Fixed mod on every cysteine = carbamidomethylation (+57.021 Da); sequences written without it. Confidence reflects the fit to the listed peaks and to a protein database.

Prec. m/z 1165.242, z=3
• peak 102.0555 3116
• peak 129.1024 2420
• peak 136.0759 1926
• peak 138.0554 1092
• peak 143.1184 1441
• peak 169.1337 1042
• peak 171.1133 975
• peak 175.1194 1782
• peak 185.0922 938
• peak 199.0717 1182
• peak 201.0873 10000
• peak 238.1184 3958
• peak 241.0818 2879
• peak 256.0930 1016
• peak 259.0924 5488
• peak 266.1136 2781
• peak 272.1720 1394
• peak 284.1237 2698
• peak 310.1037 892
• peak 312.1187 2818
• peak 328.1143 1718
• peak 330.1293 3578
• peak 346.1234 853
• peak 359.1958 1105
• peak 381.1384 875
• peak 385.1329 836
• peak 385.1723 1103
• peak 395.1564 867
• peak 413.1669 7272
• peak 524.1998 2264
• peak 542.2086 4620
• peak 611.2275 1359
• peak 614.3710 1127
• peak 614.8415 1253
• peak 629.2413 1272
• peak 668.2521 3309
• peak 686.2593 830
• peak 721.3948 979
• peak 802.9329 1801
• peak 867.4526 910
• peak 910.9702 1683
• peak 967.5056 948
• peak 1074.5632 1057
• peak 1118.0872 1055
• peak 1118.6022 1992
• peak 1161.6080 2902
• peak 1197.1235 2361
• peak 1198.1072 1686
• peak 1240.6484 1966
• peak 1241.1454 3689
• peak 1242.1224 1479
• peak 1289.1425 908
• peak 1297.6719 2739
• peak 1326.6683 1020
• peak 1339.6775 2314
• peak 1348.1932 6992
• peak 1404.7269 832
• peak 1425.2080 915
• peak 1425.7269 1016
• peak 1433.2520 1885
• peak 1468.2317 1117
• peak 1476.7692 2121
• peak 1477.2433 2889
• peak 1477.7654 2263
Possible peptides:
- (-17.03)-QTAEESGITNSASSTLLSEYNVTNNSVALRTPR - 0.99
Theoretical neutral mass: 3492.6968 Da
From protein: Cell division cycle 5-like protein (CDC5L, Q99459)
Precursor neutral mass: 3492.704 Da
Peaks accounted for:
175.1194 → y1
272.1720 → y2
614.8415 → y11(2+)
721.3948 → y13(2+)
802.9329 → y14(2+)
867.4526 → y15(2+)
910.9702 → y16(2+)
967.5056 → y17(2+)
1074.5632 → y19(2+)
1118.0872 → y20(2+)
1161.6080 → y21(2+)
1197.1235 → y22(2+)
1240.6484 → y23(2+)
1297.6719 → y24(2+)
1348.1932 → y25(2+)
1404.7269 → y26(2+)
1433.2520 → y27(2+)
1476.7692 → y28(2+)
284.1237 → b3
413.1669 → b4
542.2086 → b5
629.2413 → b6
686.2593 → b7
1289.1425 → y24-17(2+)
1339.6775 → y25-17(2+)
1468.2317 → y28-17(2+)
266.1136 → b3-18
395.1564 → b4-18
524.1998 → b5-18
611.2275 → b6-18
668.2521 → b7-18
185.0922 → a2
385.1723 → a4
143.1184 → int. GI-28
171.1133 → int. GI
201.0873 → int. AE
241.0818 → int. EE-18
259.0924 → int. EE
312.1187 → int. AEE-18
328.1143 → int. EES-18
330.1293 → int. AEE
346.1234 → int. EES
359.1958 → int. SGIT
102.0555 → imm(E)
136.0759 → imm(Y)
1241.1454 → y23(2+) isotope

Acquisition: The sample derives from Homo sapiens. Recorded for this sample: material: peripheral blood mononuclear cells; treatment: inflammatory stimulation plus dexamethasone; extract: nuclear proteins; method: Q Exactive LC-MS/MS. The sample was digested using trypsin. Fragmentation = HCD.